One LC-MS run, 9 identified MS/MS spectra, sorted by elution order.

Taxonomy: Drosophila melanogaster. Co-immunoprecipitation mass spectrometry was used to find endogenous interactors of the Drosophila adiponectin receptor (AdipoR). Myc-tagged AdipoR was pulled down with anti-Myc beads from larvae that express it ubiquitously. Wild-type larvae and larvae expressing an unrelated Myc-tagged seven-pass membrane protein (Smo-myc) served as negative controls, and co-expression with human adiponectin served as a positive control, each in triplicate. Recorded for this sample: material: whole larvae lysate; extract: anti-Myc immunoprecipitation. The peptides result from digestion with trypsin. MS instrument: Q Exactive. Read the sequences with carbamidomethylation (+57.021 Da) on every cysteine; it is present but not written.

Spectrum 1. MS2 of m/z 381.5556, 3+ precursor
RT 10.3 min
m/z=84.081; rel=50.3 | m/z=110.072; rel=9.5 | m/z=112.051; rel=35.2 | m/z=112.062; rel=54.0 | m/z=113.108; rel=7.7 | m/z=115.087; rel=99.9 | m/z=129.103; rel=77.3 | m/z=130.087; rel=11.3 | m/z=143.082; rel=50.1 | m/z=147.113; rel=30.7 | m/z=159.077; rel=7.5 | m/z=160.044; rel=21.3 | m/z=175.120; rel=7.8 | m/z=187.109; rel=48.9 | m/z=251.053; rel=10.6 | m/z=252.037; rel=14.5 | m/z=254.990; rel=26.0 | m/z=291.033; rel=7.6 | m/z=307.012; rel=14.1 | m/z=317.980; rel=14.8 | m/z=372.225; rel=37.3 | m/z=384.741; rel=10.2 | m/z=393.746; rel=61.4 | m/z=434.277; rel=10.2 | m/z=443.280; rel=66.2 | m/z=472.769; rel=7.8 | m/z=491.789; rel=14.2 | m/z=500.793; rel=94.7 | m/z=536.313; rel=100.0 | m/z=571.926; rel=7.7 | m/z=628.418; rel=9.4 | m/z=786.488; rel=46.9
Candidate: AADVGTKKPGAK (99%)
Matched intensity: 73%
Peaks accounted for: 84.081: imm K-NH3; 115.087: a2; 129.103: y1-H2O; 130.087: y1-NH3; 143.082: b2; 147.113: y1; 159.077: int. GT; 372.225: y4; 384.741: y8-H2O^2; 393.746: y8^2; 434.277: y9-H2O^2; 443.280: y9^2; 491.789: y10-H2O^2; 500.793: y10^2; 536.313: y11^2; 628.418: y6; 786.488: y8

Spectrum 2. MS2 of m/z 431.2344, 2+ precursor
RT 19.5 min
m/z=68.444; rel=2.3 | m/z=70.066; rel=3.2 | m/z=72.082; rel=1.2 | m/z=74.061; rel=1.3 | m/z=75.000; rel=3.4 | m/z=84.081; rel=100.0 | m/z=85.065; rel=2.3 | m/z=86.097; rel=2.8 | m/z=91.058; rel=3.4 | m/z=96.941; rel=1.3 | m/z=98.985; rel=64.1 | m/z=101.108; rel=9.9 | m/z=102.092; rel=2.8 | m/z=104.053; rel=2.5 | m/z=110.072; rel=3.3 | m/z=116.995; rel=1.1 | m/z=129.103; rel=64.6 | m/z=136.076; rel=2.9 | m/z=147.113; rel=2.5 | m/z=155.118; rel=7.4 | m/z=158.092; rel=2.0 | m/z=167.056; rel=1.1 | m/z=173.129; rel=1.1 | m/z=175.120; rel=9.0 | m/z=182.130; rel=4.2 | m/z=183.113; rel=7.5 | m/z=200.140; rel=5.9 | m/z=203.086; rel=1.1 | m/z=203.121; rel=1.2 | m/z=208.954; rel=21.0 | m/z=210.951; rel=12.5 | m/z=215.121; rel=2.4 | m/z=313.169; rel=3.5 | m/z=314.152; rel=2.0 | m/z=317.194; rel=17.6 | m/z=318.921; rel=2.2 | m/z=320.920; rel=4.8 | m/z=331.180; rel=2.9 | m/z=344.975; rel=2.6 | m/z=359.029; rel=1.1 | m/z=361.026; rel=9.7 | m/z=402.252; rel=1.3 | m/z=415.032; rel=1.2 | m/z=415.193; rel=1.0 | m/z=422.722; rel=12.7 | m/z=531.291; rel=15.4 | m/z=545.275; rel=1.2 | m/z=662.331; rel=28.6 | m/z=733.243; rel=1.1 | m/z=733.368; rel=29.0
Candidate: KAMVDAAR (99%)
Matched intensity: 52%
Peaks accounted for: 72.082: imm V; 84.081: imm K-NH3; 101.108: a1; 104.053: imm M; 158.092: y1-NH3; 175.120: y1; 182.130: b2-H2O; 183.113: b2-NH3; 200.140: b2; 313.169: b3-H2O; 314.152: b3-NH3; 317.194: y3; 331.180: b3; 415.193: y4-NH3; 422.722: precursor-NH3^2; 531.291: y5; 545.275: b5; 662.331: y6; 733.368: y7

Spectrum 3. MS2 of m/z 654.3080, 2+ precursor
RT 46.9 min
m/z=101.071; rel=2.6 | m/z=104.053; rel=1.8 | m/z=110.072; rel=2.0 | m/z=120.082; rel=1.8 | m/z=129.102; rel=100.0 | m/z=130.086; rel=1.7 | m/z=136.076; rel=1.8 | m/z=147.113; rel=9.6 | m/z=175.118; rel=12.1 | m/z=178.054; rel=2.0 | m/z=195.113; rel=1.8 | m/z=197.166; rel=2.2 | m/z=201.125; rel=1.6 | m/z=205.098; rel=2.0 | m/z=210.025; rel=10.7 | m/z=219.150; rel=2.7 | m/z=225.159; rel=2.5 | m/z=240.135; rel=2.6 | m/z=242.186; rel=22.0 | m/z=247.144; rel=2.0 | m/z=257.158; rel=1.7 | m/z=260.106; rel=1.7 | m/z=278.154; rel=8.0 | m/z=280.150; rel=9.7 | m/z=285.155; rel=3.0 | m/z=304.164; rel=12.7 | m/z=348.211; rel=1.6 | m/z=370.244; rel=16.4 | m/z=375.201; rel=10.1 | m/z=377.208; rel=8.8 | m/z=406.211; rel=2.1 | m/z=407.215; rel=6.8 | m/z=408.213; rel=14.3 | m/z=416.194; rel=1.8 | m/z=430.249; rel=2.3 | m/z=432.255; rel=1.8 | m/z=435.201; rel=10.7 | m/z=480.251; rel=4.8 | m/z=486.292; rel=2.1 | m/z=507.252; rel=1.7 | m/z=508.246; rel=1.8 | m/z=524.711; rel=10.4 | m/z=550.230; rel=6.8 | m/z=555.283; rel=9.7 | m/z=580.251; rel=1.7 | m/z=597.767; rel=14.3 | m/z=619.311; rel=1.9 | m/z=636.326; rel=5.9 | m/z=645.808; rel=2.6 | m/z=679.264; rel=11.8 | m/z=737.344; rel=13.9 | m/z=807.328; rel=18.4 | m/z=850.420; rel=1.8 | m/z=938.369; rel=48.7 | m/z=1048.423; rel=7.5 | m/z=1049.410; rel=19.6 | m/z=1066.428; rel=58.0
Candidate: LKQMQEDMER (99%)
Matched intensity: 52%
Peaks accounted for: 101.071: imm Q; 104.053: imm M; 175.118: y1; 225.159: b2-NH3; 242.186: b2; 257.158: int. KQ; 260.106: int. QM; 304.164: y2; 370.244: b3; 435.201: y3; 524.711: y8-H2O^2; 550.230: y4; 597.767: y9^2; 679.264: y5; 807.328: y6; 938.369: y7; 1048.423: y8-H2O; 1049.410: y8-NH3; 1066.428: y8

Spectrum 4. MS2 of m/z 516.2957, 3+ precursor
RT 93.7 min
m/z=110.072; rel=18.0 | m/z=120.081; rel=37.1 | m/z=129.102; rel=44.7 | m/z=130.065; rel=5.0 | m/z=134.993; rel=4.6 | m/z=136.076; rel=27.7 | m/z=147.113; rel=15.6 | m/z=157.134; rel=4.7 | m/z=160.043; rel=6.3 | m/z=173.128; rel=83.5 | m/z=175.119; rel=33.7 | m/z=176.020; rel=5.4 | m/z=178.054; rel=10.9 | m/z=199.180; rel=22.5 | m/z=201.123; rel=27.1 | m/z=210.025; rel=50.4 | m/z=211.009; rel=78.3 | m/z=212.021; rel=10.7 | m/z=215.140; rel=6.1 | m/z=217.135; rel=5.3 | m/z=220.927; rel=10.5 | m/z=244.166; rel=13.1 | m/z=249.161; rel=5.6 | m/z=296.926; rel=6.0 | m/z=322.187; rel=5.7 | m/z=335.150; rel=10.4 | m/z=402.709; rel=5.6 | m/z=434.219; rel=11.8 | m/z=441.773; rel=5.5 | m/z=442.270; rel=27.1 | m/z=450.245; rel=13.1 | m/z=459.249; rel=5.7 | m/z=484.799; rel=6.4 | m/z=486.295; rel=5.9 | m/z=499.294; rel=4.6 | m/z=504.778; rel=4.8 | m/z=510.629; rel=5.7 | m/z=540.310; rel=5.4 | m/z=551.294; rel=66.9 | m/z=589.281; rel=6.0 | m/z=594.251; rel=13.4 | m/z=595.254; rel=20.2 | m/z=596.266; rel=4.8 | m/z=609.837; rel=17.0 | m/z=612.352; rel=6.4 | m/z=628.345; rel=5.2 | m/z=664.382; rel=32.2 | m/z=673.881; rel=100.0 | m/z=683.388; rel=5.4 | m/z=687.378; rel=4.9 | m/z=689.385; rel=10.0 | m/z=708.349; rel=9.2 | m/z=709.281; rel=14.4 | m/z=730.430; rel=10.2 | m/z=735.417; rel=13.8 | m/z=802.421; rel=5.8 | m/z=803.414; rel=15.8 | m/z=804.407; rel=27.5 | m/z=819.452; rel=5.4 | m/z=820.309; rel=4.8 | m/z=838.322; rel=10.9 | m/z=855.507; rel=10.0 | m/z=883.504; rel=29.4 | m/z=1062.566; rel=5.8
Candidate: SLKRPETAITQFR (99%)
Matched intensity: 46%
Peaks accounted for: 120.081: imm F; 173.128: a2; 175.119: y1; 201.123: b2; 215.140: int. IT; 322.187: y2; 450.245: y3; 510.629: precursor-NH3^3; 540.310: b10-H2O^2; 551.294: y4; 609.837: y10^2; 664.382: y5; 673.881: y11^2; 730.430: y12^2; 735.417: y6; 819.452: y7-NH3; 855.507: a8; 883.504: b8; 1062.566: y9

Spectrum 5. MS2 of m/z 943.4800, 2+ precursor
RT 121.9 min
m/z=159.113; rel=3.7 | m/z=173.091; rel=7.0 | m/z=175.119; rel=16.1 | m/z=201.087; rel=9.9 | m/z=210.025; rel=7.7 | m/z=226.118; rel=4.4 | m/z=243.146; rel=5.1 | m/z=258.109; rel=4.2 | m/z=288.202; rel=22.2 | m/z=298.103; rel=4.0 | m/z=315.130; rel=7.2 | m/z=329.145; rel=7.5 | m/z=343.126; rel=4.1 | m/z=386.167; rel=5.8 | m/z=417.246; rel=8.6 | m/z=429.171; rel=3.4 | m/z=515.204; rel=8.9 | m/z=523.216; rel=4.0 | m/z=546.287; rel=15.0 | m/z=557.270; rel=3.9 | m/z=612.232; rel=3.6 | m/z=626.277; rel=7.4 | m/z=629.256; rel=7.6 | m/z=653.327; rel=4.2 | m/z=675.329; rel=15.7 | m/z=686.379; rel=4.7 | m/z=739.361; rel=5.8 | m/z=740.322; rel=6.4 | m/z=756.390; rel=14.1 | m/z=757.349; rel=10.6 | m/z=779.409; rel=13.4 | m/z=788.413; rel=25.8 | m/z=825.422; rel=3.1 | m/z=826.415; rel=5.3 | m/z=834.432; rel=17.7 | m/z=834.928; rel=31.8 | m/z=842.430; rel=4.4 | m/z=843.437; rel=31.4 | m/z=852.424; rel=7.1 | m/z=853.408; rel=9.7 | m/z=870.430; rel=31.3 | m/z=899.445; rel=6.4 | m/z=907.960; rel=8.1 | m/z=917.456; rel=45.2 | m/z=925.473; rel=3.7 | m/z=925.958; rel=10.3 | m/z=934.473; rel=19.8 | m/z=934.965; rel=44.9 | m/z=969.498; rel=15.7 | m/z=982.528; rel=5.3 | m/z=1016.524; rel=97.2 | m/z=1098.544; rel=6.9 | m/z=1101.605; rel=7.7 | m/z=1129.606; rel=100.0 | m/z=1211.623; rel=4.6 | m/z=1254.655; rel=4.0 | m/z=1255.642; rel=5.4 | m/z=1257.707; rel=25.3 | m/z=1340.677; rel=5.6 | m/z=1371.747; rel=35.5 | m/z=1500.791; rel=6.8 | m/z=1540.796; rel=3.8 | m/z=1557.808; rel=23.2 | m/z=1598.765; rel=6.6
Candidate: AEQGENKIVELEEELR (99%)
Matched intensity: 88%
Peaks accounted for: 173.091: a2; 175.119: y1; 201.087: b2; 243.146: int. NK; 258.109: int. EQ; 288.202: y2; 315.130: int. EQG; 329.145: b3; 386.167: b4; 417.246: y3; 429.171: int. QGEN; 515.204: b5; 546.287: y4; 629.256: b6; 675.329: y5; 686.379: y11^2; 740.322: b7-NH3; 757.349: b7; 779.409: y13^2; 788.413: y6; 834.432: y14-H2O^2; 834.928: y14-NH3^2; 842.430: a8; 843.437: y14^2; 852.424: b8-H2O; 853.408: b8-NH3; 870.430: b8; 899.445: y7-H2O; 907.960: y15^2; 917.456: y7; 934.473: precursor-H2O^2; 934.965: precursor-NH3^2; 969.498: b9; 1016.524: y8; 1098.544: b10; 1129.606: y9; 1211.623: b11; 1257.707: y10; 1340.677: b12; 1371.747: y11; 1500.791: y12; 1540.796: y13-NH3; 1557.808: y13; 1598.765: b14

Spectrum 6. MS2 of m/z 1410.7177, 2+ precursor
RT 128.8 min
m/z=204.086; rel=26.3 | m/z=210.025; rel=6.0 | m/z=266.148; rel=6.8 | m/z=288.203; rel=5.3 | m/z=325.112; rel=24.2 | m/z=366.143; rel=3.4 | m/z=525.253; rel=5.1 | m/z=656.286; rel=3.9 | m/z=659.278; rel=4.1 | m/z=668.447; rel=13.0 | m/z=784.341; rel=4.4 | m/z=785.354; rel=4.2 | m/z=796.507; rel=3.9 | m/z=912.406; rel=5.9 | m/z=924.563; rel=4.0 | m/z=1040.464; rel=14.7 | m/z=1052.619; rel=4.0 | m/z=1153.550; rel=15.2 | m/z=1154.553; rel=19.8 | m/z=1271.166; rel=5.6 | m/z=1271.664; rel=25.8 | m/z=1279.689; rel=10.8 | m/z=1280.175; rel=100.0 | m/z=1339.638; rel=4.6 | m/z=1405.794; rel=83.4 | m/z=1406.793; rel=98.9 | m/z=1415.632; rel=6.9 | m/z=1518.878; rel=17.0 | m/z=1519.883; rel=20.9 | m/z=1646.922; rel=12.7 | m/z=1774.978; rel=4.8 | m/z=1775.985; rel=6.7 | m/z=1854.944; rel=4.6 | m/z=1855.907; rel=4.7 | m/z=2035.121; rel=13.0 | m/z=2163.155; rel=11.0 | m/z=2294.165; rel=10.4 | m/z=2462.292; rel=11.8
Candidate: MMPPAMQMQQQLPQQQQQGPIIIR (90%)
Matched intensity: 49%
Peaks accounted for: 266.148: int. PPA; 288.203: y2; 525.253: int. PPAMQ; 656.286: int. PPAMQM; 659.278: b6; 668.447: y6; 796.507: y7; 924.563: y8; 1052.619: y9; 1271.166: y22-NH3^2; 1405.794: y12; 1406.793: y12 M+1; 1415.632: b12; 1518.878: y13; 1519.883: y13 M+1; 1646.922: y14; 1774.978: y15; 1775.985: y15 M+1

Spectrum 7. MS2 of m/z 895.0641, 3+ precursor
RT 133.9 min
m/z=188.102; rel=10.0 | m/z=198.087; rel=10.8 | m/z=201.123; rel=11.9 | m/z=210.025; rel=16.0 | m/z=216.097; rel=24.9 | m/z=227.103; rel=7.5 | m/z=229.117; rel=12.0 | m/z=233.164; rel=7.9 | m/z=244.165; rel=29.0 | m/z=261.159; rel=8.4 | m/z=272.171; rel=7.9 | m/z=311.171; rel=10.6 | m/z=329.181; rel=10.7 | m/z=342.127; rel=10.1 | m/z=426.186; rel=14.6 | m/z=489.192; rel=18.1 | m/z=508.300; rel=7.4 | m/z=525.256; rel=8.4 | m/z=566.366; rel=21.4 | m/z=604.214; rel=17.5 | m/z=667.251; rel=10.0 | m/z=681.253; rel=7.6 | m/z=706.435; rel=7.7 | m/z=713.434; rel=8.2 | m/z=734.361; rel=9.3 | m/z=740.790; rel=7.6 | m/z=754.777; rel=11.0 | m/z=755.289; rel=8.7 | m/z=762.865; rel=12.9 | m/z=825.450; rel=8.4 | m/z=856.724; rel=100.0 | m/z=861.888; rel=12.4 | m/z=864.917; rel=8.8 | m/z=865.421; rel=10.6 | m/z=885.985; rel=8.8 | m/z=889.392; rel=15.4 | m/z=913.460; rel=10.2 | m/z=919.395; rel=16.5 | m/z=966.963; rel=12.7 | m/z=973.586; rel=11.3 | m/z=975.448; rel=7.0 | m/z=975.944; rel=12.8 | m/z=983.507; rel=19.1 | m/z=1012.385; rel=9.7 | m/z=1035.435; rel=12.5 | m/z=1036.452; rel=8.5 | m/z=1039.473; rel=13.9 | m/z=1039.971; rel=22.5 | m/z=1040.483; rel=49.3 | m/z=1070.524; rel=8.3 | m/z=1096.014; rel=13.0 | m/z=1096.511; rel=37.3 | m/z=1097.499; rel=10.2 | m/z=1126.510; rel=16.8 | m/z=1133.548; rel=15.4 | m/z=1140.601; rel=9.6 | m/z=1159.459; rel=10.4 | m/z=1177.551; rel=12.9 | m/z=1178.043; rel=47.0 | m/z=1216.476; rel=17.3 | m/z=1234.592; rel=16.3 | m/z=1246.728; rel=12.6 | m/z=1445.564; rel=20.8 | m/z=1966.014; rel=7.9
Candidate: DCRGDFGFGFGPGYGYGYGQPRPR (90%)
Matched intensity: 36%
Peaks accounted for: 272.171: y2; 489.192: b4; 508.300: y4-NH3; 604.214: b5; 734.361: y13^2; 762.865: y14^2; 856.724: y23^3; 864.917: y16^2; 865.421: y16^2 M+1; 889.392: precursor-NH3^3; 913.460: y8-NH3; 966.963: y18^2; 1012.385: b9; 1040.483: y19^2; 1126.510: y21^2; 1133.548: y10-NH3; 1159.459: b10; 1216.476: b11

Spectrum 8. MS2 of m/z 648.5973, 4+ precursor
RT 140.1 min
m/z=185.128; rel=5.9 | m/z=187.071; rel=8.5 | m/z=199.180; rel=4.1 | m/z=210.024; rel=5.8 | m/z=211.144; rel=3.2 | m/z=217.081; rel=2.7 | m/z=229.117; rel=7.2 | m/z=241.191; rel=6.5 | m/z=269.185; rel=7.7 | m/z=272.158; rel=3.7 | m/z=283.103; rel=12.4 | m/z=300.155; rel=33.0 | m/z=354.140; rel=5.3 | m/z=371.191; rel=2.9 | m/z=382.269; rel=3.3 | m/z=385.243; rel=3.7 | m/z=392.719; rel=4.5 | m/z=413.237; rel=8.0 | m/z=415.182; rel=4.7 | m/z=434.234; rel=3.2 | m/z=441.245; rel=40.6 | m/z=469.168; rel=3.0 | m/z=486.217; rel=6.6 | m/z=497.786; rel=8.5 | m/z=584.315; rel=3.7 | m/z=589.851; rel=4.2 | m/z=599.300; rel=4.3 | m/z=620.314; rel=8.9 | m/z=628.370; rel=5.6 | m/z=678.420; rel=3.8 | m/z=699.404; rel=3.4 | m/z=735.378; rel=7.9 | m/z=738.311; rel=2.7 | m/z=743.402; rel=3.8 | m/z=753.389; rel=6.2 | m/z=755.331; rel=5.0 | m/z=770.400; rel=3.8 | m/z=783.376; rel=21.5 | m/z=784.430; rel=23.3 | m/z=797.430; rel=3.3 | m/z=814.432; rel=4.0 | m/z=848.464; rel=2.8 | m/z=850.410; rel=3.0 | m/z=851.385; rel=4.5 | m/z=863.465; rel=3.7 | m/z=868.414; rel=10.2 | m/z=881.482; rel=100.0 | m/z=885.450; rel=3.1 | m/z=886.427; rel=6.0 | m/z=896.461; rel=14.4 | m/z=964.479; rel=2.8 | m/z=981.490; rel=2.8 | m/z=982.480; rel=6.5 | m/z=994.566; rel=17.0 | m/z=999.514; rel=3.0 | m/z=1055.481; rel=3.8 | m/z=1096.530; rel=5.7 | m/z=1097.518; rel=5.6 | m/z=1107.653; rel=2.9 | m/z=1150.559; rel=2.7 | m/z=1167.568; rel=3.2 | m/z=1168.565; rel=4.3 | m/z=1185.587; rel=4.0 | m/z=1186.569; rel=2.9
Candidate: EGNADGKTLIDALDAILPPARPTDK (90%)
Matched intensity: 67%
Peaks accounted for: 185.128: int. AL; 187.071: b2; 211.144: int. LP; 217.081: int. TD; 229.117: int. ID; 283.103: b3-H2O; 300.155: int. IDA; 354.140: b4-H2O; 371.191: int. ALDA; 392.719: y7^2; 413.237: int. LIDA; 415.182: int. DALD; 441.245: y8^2; 469.168: b5-H2O; 497.786: y9^2; 589.851: y11^2; 755.331: b8-H2O; 784.430: y7; 863.465: y8-H2O; 868.414: b9-H2O; 881.482: y8; 886.427: b9; 981.490: b10-H2O; 982.480: b10-NH3; 994.566: y9; 999.514: b10; 1096.530: b11-H2O; 1097.518: b11-NH3; 1107.653: y10; 1167.568: b12-H2O; 1168.565: b12-H2O M+1

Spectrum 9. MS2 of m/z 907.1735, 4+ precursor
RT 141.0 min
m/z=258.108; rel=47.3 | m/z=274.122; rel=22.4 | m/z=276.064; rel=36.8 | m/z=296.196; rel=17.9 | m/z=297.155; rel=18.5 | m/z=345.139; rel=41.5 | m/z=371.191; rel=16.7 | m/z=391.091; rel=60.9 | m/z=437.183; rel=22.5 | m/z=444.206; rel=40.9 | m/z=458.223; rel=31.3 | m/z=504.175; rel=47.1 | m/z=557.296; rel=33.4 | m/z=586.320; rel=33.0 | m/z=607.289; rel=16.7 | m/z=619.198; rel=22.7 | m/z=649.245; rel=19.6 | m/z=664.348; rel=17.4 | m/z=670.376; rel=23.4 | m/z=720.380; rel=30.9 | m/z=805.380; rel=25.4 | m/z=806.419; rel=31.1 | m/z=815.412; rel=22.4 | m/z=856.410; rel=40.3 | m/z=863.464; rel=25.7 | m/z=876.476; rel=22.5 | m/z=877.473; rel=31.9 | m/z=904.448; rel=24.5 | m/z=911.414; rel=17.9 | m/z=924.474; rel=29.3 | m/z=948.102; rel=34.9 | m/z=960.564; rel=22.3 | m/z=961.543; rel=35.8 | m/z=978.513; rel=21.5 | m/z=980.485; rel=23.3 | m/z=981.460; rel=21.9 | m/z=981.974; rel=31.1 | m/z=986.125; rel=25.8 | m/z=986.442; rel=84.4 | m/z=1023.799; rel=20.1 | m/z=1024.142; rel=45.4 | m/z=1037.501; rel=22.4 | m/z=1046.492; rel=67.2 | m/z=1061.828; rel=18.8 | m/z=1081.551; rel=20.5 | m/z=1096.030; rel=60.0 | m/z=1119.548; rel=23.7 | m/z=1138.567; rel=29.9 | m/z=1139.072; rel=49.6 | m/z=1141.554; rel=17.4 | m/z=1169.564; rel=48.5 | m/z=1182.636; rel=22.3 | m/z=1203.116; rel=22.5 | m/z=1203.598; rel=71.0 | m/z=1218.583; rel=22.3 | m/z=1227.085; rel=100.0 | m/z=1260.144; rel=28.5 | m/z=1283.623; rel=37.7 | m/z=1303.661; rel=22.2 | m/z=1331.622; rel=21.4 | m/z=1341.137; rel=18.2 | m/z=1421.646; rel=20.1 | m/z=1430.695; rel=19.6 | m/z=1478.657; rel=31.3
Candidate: VSQELIDCDIDFVEDTTSKVEEEARMPPASSK (90%)
Matched intensity: 47%
Peaks accounted for: 297.155: b3-H2O; 345.139: int. SQE; 371.191: int. QEL; 391.091: int. DCD; 444.206: b4; 458.223: int. SQEL; 504.175: int. IDCD; 557.296: b5; 586.320: y6; 670.376: b6; 924.474: y17^2; 981.974: y18^2; 986.125: y26^3; 1023.799: y27^3; 1024.142: y27^3 M+1; 1037.501: y19-H2O^2; 1046.492: y19^2; 1096.030: y20^2; 1169.564: y21^2; 1218.583: y22-NH3^2; 1227.085: y22^2; 1283.623: y23^2; 1331.622: y12; 1341.137: y24^2; 1430.695: y13; 1478.657: y26^2